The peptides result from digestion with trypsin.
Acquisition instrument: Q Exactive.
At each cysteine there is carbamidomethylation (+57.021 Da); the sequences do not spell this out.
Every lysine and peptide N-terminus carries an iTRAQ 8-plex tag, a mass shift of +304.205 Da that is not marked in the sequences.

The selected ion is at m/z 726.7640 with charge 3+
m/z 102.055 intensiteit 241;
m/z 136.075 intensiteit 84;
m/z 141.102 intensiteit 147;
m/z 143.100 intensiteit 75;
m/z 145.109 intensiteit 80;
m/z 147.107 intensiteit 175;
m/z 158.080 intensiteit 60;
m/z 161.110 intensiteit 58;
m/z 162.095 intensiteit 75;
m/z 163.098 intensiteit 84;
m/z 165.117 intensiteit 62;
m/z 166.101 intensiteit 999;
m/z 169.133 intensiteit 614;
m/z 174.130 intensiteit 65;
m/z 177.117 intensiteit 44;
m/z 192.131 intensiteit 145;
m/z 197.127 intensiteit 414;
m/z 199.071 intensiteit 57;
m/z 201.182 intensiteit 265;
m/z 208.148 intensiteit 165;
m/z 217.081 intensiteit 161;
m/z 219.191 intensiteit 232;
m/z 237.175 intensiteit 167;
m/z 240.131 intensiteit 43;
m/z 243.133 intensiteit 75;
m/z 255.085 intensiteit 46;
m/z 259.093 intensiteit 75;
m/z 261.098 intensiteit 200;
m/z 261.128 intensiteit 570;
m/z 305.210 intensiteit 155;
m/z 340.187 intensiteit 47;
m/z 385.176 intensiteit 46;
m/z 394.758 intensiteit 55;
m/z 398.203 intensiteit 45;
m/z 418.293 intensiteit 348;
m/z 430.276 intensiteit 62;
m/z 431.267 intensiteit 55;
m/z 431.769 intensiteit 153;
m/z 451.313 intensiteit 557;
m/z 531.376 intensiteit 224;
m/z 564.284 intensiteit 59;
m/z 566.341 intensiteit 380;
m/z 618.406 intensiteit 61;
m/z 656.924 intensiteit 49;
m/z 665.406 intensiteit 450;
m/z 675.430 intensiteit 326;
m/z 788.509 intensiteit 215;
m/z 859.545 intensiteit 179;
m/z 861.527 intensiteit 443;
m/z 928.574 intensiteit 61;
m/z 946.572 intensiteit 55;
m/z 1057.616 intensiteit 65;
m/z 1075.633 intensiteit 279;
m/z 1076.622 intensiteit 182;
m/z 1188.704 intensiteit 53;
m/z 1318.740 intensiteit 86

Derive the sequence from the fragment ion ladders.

The precursor's neutral mass is 2177.270 Da, given m/z 726.7640 and charge 3+.

Starting from water plus a proton (19.018), the y series reads from the C-terminus:
y1 451.313: +432.295 = K(+304.21)
y2 566.341: +115.028 = D
y3 665.406: +99.065 = V
y5 861.527: +196.121 = a gap that may be P + V (this step gives no order)
The last y ion falls 1316.75 short of MH+, which corresponds to a gap, left open

b series, read from the N-terminus, beginning at a proton (1.007):
b1 418.293: +417.286 = L/I with the terminal +304.21
b2 531.376: +113.083 = L/I
b3 618.406: +87.030 = S
b4 675.430: +57.024 = G
b5 788.509: +113.079 = L/I
b6 859.545: +71.036 = A
b7 946.572: +87.027 = S
b9 1188.704: +242.132 = a gap that may be E + L/I (this step gives no order)

From b 1188.704, y 861.527 and the neutral mass: 129.05 = E

Partial sequence: LLSGLAS[gap 242.132]E[gap 196.121]VDK. Leu and Ile weigh the same, so both are written L.

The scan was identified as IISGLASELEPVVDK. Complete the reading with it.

Gap 242.132 -> EL (242.127)
Gap 196.121 -> PV (196.121)
Peptide mass: 2177.277 Da (calculated).

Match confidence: 0.99
Assigned peaks:
- imm. E, 102.055
- whole tag, 305.210
- b1, 418.293
- y5++, 431.267
- y1, 451.313
- b2, 531.376
- y2, 566.341
- b3, 618.406
- y3, 665.406
- b4, 675.430
- b5, 788.509
- b6, 859.545
- y5, 861.527
- b7-H2O, 928.574
- b7, 946.572
- b8-H2O, 1057.616
- b9, 1188.704